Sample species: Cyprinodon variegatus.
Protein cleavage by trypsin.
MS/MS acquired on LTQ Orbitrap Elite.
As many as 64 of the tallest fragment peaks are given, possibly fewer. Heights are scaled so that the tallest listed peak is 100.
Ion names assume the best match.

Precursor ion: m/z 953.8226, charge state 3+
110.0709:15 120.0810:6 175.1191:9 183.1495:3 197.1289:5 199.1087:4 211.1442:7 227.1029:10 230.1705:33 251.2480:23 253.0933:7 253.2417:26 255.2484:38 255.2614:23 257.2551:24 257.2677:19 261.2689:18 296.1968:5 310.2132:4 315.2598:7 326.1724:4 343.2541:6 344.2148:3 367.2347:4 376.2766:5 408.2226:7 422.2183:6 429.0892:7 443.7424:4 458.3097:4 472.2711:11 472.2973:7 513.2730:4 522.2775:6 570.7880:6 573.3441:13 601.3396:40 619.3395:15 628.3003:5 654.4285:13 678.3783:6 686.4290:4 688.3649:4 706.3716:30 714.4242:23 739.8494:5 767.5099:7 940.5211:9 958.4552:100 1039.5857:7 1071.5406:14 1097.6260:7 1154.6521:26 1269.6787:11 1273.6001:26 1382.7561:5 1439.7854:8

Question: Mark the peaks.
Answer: b6 at 958.4552 | whole tag at 230.1705 | b4 at 706.3716 | y12 at 1154.6521 | b9 at 1273.6001 | H immonium at 110.0709 | b3 at 619.3395 | b7 at 1071.5406 | y6 at 654.4285 | b2 at 472.2711 | y13 at 1269.6787 | y1 at 175.1191 | y15 at 1439.7854 | y11 at 1097.6260 | int. HD at 253.0933 | int. LP at 211.1442 | y7 at 767.5099 | b8-H2O 2+ at 570.7880 | b5 2+ at 422.2183 | F immonium at 120.0810 | a4 at 678.3783 | int. PV at 197.1289 | y14 at 1382.7561 | int. PVV at 296.1968 | b9-H2O 2+ at 628.3003 | b4-H2O at 688.3649 | int. PVVA at 367.2347 | y4 at 458.3097 | int. LPV at 310.2132 | b1 at 344.2148 | int. LP-CO at 183.1495

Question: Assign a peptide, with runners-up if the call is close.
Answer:
1. [+229.1629]-NQFSHDLSDFGLDGGSGELPVVAIR - near certain
Likely interfering peptide: [+229.1629]-IEEIPEVPLVVDDK[+229.1629]VEGYK[+229.1629], 3+, precursor 953.55. Ions: y1 at 376.2766 | b2 at 472.2973 | b3 at 601.3396 | b4 at 714.4242 | b6 at 940.5211 | b7 at 1039.5857